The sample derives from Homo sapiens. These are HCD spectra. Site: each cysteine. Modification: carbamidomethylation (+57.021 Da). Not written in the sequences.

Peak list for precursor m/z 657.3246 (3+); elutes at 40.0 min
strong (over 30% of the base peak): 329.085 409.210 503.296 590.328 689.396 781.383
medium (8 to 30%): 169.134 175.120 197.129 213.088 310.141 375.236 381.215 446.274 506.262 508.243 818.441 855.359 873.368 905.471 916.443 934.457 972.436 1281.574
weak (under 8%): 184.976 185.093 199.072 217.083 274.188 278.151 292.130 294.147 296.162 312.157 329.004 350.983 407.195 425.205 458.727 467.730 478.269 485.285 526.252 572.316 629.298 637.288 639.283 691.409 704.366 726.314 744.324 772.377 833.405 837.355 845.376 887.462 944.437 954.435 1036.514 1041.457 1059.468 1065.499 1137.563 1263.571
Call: PDPVPPTETMSEVSGATVR (confidence 0.99)
Modified residues: none
Molecular formula: C83H136N22O31S
Calculated mass: 1968.9463 Da
Explained intensity: 81%
Source protein: Sterile alpha motif domain-containing protein 15 (SAMD15, Q9P1V8)
Position in protein: 159-177
Organism: Homo sapiens
Order not fixed by the main ion series: P1-D2, P6-T7
Explained peaks: 175.120 = y1; 274.188 = y2; 375.236 = y3; 446.274 = y4; 503.296 = y5; 590.328 = y6; 689.396 = y7; 818.441 = y8; 905.471 = y9; 1036.514 = y10; 1137.563 = y11; 781.383 = y15++; 213.088 = b2; 310.141 = b3; 409.210 = b4; 506.262 = b5; 704.366 = b7; 833.405 = b8; 934.457 = b9; 1065.499 = b10; 1281.574 = b12; 485.285 = y5-H2O; 572.316 = y6-H2O; 887.462 = y9-H2O; 772.377 = y15-H2O++; 292.130 = b3-H2O; 916.443 = b9-H2O; 1263.571 = b12-H2O; 185.093 = a2; 381.215 = a4; 478.269 = a5; 169.134 = int PV-CO; 197.129 = int PV; 199.072 = int SE-H2O; 217.083 = int SE; 278.151 = int PPT-H2O; 296.162 = int PPT; 312.157 = int DPV; 425.205 = int PPTE; 526.252 = int PPTET